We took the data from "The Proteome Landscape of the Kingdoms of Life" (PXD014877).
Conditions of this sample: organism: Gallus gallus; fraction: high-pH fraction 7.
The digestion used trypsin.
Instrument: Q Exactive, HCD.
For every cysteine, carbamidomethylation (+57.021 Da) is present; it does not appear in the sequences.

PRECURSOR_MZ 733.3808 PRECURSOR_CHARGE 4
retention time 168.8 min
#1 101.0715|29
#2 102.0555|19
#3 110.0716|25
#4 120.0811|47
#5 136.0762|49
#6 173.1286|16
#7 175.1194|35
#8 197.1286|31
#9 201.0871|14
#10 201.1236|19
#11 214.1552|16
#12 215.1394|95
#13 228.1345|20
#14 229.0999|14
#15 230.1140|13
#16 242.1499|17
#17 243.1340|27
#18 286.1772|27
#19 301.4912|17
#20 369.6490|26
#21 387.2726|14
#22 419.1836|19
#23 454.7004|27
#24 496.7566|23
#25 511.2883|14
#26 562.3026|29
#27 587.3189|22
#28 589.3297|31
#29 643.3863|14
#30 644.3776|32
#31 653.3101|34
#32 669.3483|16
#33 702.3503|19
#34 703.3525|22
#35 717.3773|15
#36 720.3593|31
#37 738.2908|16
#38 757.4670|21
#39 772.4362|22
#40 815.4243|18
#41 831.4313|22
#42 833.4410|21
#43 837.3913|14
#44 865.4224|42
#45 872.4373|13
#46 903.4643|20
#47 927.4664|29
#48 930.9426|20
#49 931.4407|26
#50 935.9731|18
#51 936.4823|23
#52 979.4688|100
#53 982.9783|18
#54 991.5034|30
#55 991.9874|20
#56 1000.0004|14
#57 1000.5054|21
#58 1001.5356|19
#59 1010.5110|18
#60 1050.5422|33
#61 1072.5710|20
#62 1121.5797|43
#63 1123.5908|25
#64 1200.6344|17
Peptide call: QLYSLDIVQQEYIHQAGLNQSDLVR
Probability: 0.99
Precursor error: +0.2 ppm; Bond coverage: 13 of 24; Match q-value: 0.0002; Source protein: WD repeat domain 75 (WDR75, A0A8V0YHC2); Organism: Gallus gallus; Order taken from the database: Q1-L2, Y3-D6, Q10-I13, G17-L18, N19-Q20, S21-D22, L23-V24
Assignments:
136.08 imm Y
175.12 y1
1050.54 b18 2+
589.33 y5
720.36 b6
927.47 y16-NH3 2+
101.07 a1
110.07 imm H
936.48 y16 2+ 13C
831.43 y7
587.32 b5-H2O
833.44 b7
1000.51 y17 2+ 13C
1072.57 y10
102.06 imm E
702.35 b6-H2O
1001.54 y9
935.97 y16 2+
815.42 b7-H2O
1200.63 y11
242.15 b2
214.16 a2
669.35 y12 2+
387.27 y3
1000.00 y17 2+